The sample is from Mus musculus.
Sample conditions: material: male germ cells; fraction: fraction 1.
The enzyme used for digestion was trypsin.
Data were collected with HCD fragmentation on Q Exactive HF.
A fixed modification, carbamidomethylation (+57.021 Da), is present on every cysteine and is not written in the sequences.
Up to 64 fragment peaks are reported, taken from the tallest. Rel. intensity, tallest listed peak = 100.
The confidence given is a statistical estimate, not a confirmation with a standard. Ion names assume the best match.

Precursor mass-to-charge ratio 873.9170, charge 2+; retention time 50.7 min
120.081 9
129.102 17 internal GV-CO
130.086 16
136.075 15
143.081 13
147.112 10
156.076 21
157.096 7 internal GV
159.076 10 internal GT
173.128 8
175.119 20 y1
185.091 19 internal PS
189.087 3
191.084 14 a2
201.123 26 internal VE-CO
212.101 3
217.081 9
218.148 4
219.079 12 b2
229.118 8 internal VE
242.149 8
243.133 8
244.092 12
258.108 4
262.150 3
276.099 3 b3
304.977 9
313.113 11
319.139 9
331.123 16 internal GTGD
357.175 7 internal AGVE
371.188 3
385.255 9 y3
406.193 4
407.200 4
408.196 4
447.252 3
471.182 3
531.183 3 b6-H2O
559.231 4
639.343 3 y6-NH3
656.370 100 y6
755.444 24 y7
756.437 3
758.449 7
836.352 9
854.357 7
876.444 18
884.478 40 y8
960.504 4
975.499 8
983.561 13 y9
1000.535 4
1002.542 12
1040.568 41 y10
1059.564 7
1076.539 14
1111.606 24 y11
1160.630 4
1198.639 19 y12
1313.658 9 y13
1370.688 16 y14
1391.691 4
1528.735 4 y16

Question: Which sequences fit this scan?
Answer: SMGTGDSAGVEVPSSPLR (99%)

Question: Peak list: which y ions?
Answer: y1, y3, y6, y7, y8, y9, y10, y11, y12, y13, y14 and y16.

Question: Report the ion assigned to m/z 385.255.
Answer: That's y3 at m/z 385.255, in other words the last 3 residues (PLR), charge 1+.

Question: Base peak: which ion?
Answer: Identity of m/z 656.370: y6 - the last 6 residues (PSSPLR), charge 1+.